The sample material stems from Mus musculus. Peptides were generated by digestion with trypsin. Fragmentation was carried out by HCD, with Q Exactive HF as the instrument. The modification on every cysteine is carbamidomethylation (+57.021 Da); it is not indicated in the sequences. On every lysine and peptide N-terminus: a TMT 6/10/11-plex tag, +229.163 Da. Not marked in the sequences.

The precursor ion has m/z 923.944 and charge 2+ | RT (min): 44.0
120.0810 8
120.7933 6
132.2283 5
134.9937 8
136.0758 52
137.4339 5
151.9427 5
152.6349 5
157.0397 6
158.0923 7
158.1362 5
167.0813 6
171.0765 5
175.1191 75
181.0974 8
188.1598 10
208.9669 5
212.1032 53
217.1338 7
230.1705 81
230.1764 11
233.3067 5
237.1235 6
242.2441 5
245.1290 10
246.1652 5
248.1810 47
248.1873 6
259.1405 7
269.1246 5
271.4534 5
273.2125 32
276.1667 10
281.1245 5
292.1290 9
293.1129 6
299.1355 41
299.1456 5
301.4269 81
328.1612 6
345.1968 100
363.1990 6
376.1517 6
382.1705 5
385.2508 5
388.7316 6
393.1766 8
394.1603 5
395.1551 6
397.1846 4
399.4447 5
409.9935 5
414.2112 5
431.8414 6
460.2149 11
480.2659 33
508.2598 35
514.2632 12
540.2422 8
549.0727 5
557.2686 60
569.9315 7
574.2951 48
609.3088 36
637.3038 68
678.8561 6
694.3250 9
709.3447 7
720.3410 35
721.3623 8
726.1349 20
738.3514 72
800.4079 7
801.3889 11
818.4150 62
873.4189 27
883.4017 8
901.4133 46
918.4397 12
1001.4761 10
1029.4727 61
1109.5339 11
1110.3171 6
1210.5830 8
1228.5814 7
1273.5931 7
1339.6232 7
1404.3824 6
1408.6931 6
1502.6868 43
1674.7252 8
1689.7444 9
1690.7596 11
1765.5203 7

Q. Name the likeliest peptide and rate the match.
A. DYETYQPFPNSTR
Chance of being right: 99%
Alternative assignments: none

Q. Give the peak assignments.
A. y1 +R = 175.12, y2 +T = 276.17, y3 +S = 363.20, y5 +PN = 574.30, y6 +F = 721.36, y7 +P = 818.42, y9 +YQ = 1109.53, y10 +T = 1210.58, y11 +E = 1339.62, y12 +Y = 1502.69, b1 +D = 345.20, b2 +Y = 508.26, b3 +E = 637.30, b4 +T = 738.35, b5 +Y = 901.41, b6 +Q = 1029.47, b8 +PF = 1273.59, y1-NH3 = 158.09, y2-NH3 = 259.14, y4-NH3 = 460.21, y5-NH3 = 557.27, y7-H2O = 800.41, y7-NH3 = 801.39, b4-H2O = 720.34, b5-H2O = 883.40, a2 = 480.27, a3 = 609.31, a5 = 873.42, a6 = 1001.48, int PN = 212.10, int PF-CO = 217.13, int PF = 245.13, int PNS-H2O = 281.12, int YQ = 292.13, int YE = 293.11, int PNS = 299.14, int YET-H2O = 376.15, int TYQ = 393.18, int YET = 394.16, imm F = 120.08, imm Y = 136.08, whole tag = 230.17

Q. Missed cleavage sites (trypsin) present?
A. Zero missed sites.

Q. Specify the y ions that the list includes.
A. y1, y2, y3, y5, y6, y7, y9, y10, y11 and y12.